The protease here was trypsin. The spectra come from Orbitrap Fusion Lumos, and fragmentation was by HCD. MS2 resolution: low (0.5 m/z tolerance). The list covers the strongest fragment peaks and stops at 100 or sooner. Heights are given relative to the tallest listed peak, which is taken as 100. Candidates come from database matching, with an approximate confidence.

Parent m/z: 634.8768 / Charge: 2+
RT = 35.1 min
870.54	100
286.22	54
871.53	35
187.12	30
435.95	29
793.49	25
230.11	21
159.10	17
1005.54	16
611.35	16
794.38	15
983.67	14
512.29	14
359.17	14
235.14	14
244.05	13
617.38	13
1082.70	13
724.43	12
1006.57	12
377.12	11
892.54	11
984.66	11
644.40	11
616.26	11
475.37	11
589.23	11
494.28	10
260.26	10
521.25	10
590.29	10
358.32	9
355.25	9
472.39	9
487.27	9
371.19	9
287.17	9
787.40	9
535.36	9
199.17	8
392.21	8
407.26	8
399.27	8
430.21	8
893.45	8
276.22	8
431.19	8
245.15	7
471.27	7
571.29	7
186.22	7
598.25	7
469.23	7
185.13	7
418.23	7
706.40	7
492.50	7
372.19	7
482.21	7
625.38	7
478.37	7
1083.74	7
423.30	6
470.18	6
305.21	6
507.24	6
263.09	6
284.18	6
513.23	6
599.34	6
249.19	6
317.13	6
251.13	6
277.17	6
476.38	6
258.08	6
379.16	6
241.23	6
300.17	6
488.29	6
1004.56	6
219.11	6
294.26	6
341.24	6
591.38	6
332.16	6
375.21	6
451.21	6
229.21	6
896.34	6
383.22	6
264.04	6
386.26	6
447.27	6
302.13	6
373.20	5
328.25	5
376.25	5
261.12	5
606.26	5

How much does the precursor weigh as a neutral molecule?
With 1.00728 as the proton mass, (m/z − 1.00728) × 2 = 1267.739 Da.

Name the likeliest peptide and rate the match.
SVVIPEGVEVIK (prob. 0.99)

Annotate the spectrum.
870.54,y8
286.22,b3
871.53,y8 13C
187.12,b2
435.95,y8^2
159.10,a2
983.67,y9
359.17,y3
1082.70,y10
892.54,b9-H2O
984.66,y9 13C
644.40,y6
260.26,y2
399.27,b4
893.45,b9-H2O 13C
471.27,y4-NH3
625.38,b6
478.37,b5-H2O
1083.74,y10 13C

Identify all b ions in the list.
b2, b3, b4 and b6.

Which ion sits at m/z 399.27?
Ion b4 is the peak at m/z 399.27: the first 4 residues (SVVI), charge 1+.